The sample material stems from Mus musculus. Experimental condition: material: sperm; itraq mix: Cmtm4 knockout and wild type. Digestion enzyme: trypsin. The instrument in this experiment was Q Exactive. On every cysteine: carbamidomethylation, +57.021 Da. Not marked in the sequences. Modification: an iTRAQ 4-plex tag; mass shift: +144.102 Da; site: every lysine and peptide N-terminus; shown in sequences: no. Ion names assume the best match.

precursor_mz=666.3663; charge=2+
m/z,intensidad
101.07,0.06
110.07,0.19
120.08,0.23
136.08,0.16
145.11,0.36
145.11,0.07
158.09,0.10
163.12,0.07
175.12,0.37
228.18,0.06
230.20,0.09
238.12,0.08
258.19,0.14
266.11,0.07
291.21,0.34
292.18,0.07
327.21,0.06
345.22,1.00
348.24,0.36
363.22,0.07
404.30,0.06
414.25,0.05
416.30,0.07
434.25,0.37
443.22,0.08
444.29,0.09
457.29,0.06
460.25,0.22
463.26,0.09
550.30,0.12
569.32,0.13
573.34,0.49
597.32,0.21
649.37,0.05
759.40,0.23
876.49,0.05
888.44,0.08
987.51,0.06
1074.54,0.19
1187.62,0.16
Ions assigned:
ion	m/z
y1	175.12
y4	460.25
y8	888.44
y10	1074.54
b1	258.19
b2	345.22
b3	444.29
b4	573.34
b6	759.40
b8	987.51
y1-NH3	158.09
y4-NH3	443.22
b2-H2O	327.21
a1	230.20
a3	416.30
tag ion	145.11
Proposed peptide: LSVEADIN[Deamidated]GLR (confidence 80%); anything else (confidence 20%)
Observed mass: 1330.718 Da